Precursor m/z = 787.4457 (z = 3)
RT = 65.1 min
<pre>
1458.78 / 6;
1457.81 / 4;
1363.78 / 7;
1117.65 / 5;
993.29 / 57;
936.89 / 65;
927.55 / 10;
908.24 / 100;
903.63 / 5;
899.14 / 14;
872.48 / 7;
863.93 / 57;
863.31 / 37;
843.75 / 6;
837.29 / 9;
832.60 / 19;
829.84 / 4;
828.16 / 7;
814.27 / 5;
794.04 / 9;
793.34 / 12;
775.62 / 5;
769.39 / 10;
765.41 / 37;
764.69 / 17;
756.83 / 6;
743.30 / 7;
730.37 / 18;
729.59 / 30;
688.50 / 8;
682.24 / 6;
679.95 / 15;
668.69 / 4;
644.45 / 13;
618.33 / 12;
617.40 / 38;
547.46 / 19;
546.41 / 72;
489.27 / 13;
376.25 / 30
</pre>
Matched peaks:
mz,ion
376.25,y1
489.27,y2
546.41,y3
617.40,y4
688.50,y5
775.62,y6
832.60,y7
903.63,y8
794.04,y16++
1117.65,b10
644.45,b12++
679.95,b13++
1457.81,b14
729.59,b14++
765.41,b15++
793.34,b16++
837.29,b17++
872.48,b18++
908.24,b19++
936.89,b20++
993.29,b21++
828.16,b17-H2O++
863.31,b18-H2O++
899.14,b19-H2O++
927.55,b20-H2O++
547.46,y3 isotope
618.33,y4 isotope
Leading candidate: (+229.16)-LGASSENAGTLGAVAGSAAGLK(+229.16) [very likely]
Mods: a TMT 6/10/11-plex tag on the N-terminus and a TMT 6/10/11-plex tag on K22; Bond coverage: 12 of 21; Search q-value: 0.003; From protein: Multifunctional protein CAD (Cad, B2RQC6); Residues: 1535-1556; Measured neutral mass: 2359.315 Da; Peptide ends: one end was not made by the enzyme; Stretches of unproven order: L1-E6, N7-T10, L11-G12

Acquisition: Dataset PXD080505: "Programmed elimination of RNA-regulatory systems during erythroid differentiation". The study's record names Homo sapiens and Mus musculus. Peptides were produced with trypsin as the protease. Fragmentation = CID. Fragments were measured at unit resolution, so match them within 0.5 m/z.